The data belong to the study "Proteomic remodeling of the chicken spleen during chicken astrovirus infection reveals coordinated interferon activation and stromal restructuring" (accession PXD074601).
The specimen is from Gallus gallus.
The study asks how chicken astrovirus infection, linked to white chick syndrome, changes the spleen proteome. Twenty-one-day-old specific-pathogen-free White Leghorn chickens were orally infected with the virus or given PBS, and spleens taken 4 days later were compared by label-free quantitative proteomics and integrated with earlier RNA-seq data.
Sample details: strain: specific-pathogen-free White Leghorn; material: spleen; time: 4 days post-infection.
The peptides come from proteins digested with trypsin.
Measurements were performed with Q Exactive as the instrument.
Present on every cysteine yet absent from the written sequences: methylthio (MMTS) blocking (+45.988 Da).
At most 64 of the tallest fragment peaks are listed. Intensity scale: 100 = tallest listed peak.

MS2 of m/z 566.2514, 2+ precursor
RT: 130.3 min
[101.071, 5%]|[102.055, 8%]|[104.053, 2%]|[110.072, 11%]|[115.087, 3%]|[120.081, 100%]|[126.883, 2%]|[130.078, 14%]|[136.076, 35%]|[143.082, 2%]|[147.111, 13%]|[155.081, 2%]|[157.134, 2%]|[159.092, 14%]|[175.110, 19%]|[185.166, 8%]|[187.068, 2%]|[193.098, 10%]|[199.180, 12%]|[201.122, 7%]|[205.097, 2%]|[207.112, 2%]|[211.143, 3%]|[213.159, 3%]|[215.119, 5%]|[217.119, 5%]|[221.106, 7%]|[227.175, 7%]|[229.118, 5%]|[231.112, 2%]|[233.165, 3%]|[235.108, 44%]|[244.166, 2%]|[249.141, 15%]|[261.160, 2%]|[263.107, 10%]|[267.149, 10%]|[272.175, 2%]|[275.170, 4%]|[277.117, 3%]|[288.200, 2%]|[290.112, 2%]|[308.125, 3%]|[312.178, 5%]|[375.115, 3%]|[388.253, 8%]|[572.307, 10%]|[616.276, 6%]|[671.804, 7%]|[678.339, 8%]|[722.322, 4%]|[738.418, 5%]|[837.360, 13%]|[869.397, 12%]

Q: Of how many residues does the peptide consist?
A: The peptide is 9 residues long.

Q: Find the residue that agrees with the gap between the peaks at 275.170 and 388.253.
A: The gap equals 113.083 and corresponds to leucine or isoleucine (L/I), which has a residue mass of 113.084.

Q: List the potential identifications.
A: DFCNAFLQK
Est. probability: 0.95
Alternative assignments: none

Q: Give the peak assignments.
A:
| m/z | ion |
|---|---|
| 101.071 | imm(Q) |
| 120.081 | imm(F) |
| 147.111 | y1 |
| 235.108 | a2 |
| 263.107 | b2 |
| 275.170 | y2 |
| 388.253 | y3 |
| 869.397 | y7 |

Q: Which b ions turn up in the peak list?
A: b2.

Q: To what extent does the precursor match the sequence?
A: A theoretical m/z of 566.2517 puts the error at -0.6 ppm.